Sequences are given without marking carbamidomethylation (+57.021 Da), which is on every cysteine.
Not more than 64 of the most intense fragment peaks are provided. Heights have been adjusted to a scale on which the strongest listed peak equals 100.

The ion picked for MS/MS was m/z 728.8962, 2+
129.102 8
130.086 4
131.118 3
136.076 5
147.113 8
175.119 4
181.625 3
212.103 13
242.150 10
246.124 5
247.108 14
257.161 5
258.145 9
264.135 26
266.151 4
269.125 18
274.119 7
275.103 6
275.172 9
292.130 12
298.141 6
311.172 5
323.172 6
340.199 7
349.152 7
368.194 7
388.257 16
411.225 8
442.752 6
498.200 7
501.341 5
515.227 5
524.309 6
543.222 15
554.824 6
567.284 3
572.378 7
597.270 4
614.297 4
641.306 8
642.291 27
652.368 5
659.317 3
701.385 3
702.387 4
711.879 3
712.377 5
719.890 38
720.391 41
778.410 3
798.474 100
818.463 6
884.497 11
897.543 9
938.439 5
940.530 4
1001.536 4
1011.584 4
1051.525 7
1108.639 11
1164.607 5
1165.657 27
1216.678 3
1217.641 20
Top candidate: QYGPNVPEAILQK
Reliability: 0.99
Modified residues: none; Chemical formula: C66H105N17O20; Precursor mass error: +3.9 ppm; Backbone bonds with an ion: 10 of 12; Precursor neutral mass: 1455.778 Da; Residues whose order the peaks leave open: Q1-Y2, P7-E8
Fragment annotation:
129.102 8 y1-H2O
130.086 4 y1-NH3
131.118 3 unknown
136.076 5 immonium Y
147.113 8 y1
175.119 4 unknown
181.625 3 unknown
212.103 13 int. PN
242.150 10 int. LQ
246.124 5 unknown
247.108 14 unknown
257.161 5 y2-H2O
258.145 9 y2-NH3
264.135 26 a2
266.151 4 unknown
269.125 18 int. GPN
274.119 7 b2-H2O
275.103 6 b2-NH3
275.172 9 y2
292.130 12 b2
298.141 6 int. PEA
311.172 5 int. PNV
323.172 6 unknown
340.199 7 unknown
349.152 7 b3
368.194 7 int. GPNV
388.257 16 y3
411.225 8 int. PEAI
442.752 6 unknown
498.200 7 unknown
501.341 5 y4
515.227 5 unknown
524.309 6 int. PEAIL
543.222 15 b5-NH3
554.824 6 y10++
567.284 3 unknown
572.378 7 y5
597.270 4 unknown
614.297 4 unknown
641.306 8 b6-H2O
642.291 27 b6-NH3
652.368 5 int. PEAILQ
659.317 3 b6
701.385 3 unknown
702.387 4 unknown
711.879 3 unknown
712.377 5 unknown
719.890 38 precursor-H2O++
720.391 41 precursor-H2O++ iso1
778.410 3 unknown
798.474 100 y7
818.463 6 unknown
884.497 11 unknown
897.543 9 y8
938.439 5 b9-H2O
940.530 4 unknown
1001.536 4 unknown
1011.584 4 y9
1051.525 7 b10-H2O
1108.639 11 y10
1164.607 5 b11-H2O
1165.657 27 y11
1216.678 3 unknown
1217.641 20 unknown

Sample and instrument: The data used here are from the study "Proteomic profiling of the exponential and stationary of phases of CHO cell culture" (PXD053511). Source species: Cricetulus griseus. Sample conditions: strain: CHO-K1GS (non-antibody producing); material: cell pellet; medium: CD FortiCHO with 4 mM L-glutamine; treatment: cycloheximide before harvest; dose: 100 µg/ml for 5 min; time: 96 h (exponential phase). The protease used was trypsin. Instrument: Orbitrap Eclipse (fragmentation by HCD).